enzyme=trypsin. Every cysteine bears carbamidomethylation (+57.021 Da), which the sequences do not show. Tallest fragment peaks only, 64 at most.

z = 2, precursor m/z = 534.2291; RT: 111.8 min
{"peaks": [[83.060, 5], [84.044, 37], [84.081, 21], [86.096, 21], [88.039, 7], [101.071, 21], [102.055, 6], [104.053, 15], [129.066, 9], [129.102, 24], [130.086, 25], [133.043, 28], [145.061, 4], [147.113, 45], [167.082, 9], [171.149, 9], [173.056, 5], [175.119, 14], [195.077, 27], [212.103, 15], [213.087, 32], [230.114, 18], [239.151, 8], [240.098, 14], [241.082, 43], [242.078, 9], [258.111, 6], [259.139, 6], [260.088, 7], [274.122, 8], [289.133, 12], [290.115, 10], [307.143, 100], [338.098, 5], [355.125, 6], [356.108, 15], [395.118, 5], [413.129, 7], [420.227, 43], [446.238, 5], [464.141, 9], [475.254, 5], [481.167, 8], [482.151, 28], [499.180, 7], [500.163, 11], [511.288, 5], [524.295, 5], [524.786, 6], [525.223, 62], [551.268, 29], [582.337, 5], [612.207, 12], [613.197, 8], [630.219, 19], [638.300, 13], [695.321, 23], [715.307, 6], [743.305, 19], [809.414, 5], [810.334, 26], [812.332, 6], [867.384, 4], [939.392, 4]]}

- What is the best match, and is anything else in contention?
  {"QEDGSMLCK": "almost certain"}

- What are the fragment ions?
  147.113	y1
307.143	y2
420.227	y3
551.268	y4
638.300	y5
695.321	y6
939.392	y8
258.111	b2
129.102	y1-H2O
130.086	y1-NH3
289.133	y2-H2O
290.115	y2-NH3
240.098	b2-H2O
241.082	b2-NH3
355.125	b3-H2O
356.108	b3-NH3
413.129	b4-NH3
499.180	b5-H2O
500.163	b5-NH3
630.219	b6-H2O
743.305	b7-H2O
101.071	a1
230.114	a2
525.223	precursor-H2O^2
145.061	int. GS
173.056	int. DG
242.078	int. DGS-H2O
260.088	int. DGS
274.122	int. LC
84.044	imm E-H2O
84.081	imm K-NH3
86.096	imm L/I
88.039	imm D
102.055	imm E
104.053	imm M
133.043	imm C(cam)